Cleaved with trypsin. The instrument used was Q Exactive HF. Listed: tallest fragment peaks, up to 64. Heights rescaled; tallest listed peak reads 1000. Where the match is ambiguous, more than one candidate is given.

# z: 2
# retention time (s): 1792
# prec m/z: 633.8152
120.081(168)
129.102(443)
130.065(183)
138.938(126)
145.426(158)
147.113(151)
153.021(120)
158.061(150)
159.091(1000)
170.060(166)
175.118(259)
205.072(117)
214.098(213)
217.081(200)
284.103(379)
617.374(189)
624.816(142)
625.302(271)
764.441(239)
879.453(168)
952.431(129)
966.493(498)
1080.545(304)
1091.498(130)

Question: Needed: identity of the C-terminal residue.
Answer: Residue: lysine (K).

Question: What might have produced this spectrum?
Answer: WNSDFNSLRK (0.99)

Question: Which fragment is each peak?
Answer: 120.081 = immonium F, 129.102 = y1-H2O, 147.113 = y1, 159.091 = immonium W, 284.103 = b2-NH3, 617.374 = y5, 624.816 = precursor-H2O^2, 625.302 = precursor-NH3^2, 764.441 = y6, 966.493 = y8, 1080.545 = y9